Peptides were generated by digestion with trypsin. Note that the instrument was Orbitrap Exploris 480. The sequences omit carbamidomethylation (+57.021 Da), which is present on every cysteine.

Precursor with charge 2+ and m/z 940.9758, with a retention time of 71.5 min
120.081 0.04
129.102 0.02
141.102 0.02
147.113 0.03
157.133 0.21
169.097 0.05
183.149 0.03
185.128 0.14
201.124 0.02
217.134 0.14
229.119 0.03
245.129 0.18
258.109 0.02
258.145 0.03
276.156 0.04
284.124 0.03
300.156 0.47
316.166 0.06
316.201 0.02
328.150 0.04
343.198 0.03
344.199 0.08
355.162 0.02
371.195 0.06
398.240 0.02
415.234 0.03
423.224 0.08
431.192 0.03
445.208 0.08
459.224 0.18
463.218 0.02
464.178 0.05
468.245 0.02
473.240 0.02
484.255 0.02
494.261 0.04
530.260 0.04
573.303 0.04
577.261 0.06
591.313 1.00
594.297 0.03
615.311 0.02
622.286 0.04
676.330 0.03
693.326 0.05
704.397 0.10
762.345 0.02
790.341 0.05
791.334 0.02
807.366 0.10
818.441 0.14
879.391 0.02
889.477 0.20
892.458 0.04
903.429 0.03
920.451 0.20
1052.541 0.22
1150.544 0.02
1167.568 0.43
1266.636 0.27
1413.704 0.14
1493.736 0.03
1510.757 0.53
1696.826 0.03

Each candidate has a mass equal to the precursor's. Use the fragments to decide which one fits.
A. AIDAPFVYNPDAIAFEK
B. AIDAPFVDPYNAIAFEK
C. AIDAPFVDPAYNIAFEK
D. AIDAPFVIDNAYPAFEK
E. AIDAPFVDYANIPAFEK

Select E (AIDAPFVDYANIPAFEK).

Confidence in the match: confident, 99%
Assignments:
147.113 → y1
276.156 → y2
423.224 → y3
494.261 → y4
591.313 → y5
704.397 → y6
818.441 → y7
889.477 → y8
1052.541 → y9
1167.568 → y10
1266.636 → y11
1413.704 → y12
1510.757 → y13
1696.826 → y15
185.128 → b2
300.156 → b3
371.195 → b4
468.245 → b5
615.311 → b6
129.102 → y1-H2O
258.145 → y2-H2O
573.303 → y5-H2O
1150.544 → y10-NH3
1493.736 → y13-NH3
157.133 → a2
343.198 → a4
141.102 → int AP-CO
169.097 → int AP
201.124 → int ID-CO
217.134 → int PF-CO
229.119 → int ID
245.129 → int PF
284.124 → int DAP
316.166 → int APF
344.199 → int PFV
415.234 → int APFV
431.192 → int DAPF
445.208 → int PAFE
459.224 → int PFVD
464.178 → int DYAN
622.286 → int PFVDY
693.326 → int PFVDYA
120.081 → immonium F